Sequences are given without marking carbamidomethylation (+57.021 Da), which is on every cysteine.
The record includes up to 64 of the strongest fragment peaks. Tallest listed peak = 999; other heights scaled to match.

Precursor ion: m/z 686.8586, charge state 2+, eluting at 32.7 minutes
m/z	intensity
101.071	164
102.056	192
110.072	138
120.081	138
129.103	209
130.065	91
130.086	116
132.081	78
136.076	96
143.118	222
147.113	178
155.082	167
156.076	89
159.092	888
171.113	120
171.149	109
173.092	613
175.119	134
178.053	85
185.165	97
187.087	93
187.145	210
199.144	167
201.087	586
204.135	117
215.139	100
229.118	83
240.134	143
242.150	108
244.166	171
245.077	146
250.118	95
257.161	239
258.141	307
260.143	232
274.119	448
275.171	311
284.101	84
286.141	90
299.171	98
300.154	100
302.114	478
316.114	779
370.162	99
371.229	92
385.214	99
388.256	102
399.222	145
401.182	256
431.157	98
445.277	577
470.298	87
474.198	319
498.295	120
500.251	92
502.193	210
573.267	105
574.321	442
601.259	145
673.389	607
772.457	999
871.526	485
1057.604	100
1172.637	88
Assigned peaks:
101.071 → Q immonium
102.056 → E immonium
129.103 → y1-H2O+
130.086 → y1-NH3+
143.118 → internal GL-CO
147.113 → y1+
159.092 → W immonium
171.113 → internal GL
171.149 → internal VV-CO
173.092 → a2+
199.144 → internal VV
201.087 → b2+
229.118 → internal VE
242.150 → internal LQ
245.077 → internal ED
257.161 → y2-H2O+
274.119 → internal DW-CO
275.171 → y2+
286.141 → internal VEG
299.171 → internal GLQ
300.154 → internal EGL
302.114 → internal DW
316.114 → b3+
371.229 → y3-NH3+
388.256 → y3+
399.222 → internal VEGL
401.182 → internal DWV
431.157 → internal EDW
445.277 → y4+
474.198 → a4+
500.251 → internal DWVV
502.193 → b4+
573.267 → a5+
574.321 → y5+
601.259 → b5+
673.389 → y6+
772.457 → y7+
871.526 → y8+
1057.604 → y9+
1172.637 → y10+
Assignment: AEDWVVVEGLQK (0.99)
Elemental formula: C62H97N15O20
Explained intensity: 79%
Backbone bonds with an ion: 10 of 11
Observed mass: 1371.703 Da
Residues whose order the peaks leave open: A1-E2

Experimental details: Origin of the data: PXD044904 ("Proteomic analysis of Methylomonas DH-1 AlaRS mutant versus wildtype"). Biological source: Methylomonas sp. The study asks why a single-point mutation (L219M) in alanyl-tRNA synthetase raises lactate tolerance in the methanotroph Methylomonas sp. DH-1. Whole-cell proteomes of strains carrying wild-type AlaRS or AlaRS L219M were compared under normal growth and lactate stress. Sample conditions: strain: DH-1; material: cells; medium: nitrate mineral salts medium with 20% methane. Protein digestion was performed with trypsin. Acquisition: HCD on Q Exactive Plus.